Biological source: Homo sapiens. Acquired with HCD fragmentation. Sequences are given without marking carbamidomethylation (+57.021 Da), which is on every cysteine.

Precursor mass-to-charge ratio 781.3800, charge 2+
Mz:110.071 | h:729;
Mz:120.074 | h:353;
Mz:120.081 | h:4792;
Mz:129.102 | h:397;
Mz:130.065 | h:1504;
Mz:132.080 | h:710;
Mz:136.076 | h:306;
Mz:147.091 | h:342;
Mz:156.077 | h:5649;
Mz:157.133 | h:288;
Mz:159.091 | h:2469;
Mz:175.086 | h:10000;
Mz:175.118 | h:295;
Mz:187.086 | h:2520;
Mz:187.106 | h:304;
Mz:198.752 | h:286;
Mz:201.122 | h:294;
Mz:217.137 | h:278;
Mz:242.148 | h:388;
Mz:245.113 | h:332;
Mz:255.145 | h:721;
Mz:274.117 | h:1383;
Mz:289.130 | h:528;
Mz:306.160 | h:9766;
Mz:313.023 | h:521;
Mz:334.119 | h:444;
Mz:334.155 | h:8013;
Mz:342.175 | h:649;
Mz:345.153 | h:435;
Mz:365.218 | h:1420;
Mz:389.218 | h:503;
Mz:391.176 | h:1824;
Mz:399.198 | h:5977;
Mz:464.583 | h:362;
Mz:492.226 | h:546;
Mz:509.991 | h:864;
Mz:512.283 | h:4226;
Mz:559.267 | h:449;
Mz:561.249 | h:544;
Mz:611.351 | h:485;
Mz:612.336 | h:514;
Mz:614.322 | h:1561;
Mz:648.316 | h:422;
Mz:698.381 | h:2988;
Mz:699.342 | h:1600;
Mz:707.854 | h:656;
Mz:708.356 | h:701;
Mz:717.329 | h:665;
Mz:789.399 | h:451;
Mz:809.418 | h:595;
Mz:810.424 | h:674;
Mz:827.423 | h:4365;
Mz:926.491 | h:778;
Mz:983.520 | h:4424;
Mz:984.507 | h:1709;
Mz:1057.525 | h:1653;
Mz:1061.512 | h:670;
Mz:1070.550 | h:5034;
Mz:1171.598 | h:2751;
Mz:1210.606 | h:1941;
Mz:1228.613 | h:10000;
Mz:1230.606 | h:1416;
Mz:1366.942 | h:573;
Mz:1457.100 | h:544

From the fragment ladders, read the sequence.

Precursor (2+) at m/z 781.3800: neutral mass 1560.745 Da.

The y series is read from the C-terminus and starts from water plus a proton (19.018):
y1 156.077: +137.059 = H
y2 255.145: +99.068 = V
y3 342.175: +87.030 = S
y4 399.198: +57.023 = G
y5 512.283: +113.085 = L/I
y6 611.351: +99.068 = V
y7 698.381: +87.030 = S
y8 827.423: +129.042 = E
y9 926.491: +99.068 = V
y10 983.520: +57.029 = G
y11 1070.550: +87.030 = S
y12 1171.598: +101.048 = T
y13 1228.613: +57.015 = G
The whole peptide (MH+) lies 333.14 above the last y ion, matching possibly F + W

Beginning at a proton (1.007), read the b ions from the N-terminus:
b2 334.155: +333.148 = possibly F + W
b3 391.176: +57.021 = G
b4 492.226: +101.050 = T

Result: (333.148 Da)GTSGVESVLGSVH, incomplete where a mass is shown. Read L as L or I.

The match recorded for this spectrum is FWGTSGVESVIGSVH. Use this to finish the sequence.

333.148 = FW (calculated 333.148)
Total: 1560.757 Da calculated, 1560.745 Da from the precursor.

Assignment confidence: good
Marked peaks:
156.077,y1
255.145,y2
342.175,y3
399.198,y4
512.283,y5
611.351,y6
698.381,y7
827.423,y8
926.491,y9
983.520,y10
1070.550,y11
1171.598,y12
1228.613,y13
707.854,y14^2
334.155,b2
391.176,b3
492.226,b4
809.418,y8-H2O
1210.606,y13-H2O
561.249,b5-H2O
717.329,b7-H2O
306.160,a2
187.106,int SV
345.153,int WGT
110.071,immonium H
120.081,immonium F
159.091,immonium W
708.356,y14^2 isotope